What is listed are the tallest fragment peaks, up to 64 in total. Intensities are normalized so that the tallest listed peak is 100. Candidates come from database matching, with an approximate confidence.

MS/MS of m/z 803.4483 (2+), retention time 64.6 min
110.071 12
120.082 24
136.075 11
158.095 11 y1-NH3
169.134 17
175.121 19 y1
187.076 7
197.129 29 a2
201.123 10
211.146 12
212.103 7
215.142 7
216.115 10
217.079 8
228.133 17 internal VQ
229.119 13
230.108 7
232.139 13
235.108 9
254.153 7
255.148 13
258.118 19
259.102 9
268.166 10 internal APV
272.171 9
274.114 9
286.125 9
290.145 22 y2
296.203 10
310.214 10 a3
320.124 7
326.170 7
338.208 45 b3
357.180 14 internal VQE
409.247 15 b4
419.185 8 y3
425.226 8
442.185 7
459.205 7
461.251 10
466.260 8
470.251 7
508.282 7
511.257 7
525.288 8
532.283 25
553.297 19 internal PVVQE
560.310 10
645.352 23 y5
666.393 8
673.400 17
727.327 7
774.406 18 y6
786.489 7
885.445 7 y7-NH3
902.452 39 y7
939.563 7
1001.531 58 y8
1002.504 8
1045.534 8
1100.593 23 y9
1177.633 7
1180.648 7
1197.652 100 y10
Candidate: [Gln->pyro-Glu]-QLLAPVVQEIIEDR (99%)
PTMs: cyclisation to pyroglutamate on the N-terminus; Formula: C72H120N18O23; Backbone bonds with an ion: 10 of 13; Protein match: IQ motif containing GTPase activating protein 2 (IQGAP2, G1TKE7)

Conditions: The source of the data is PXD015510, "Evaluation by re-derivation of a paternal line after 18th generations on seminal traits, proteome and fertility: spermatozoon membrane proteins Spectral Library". Source species: Oryctolagus cuniculus cuniculus. The sample: strain: paternal line R; material: spermatozoa. Peptides were generated by digestion with trypsin. Spectrometer: TripleTOF 5600.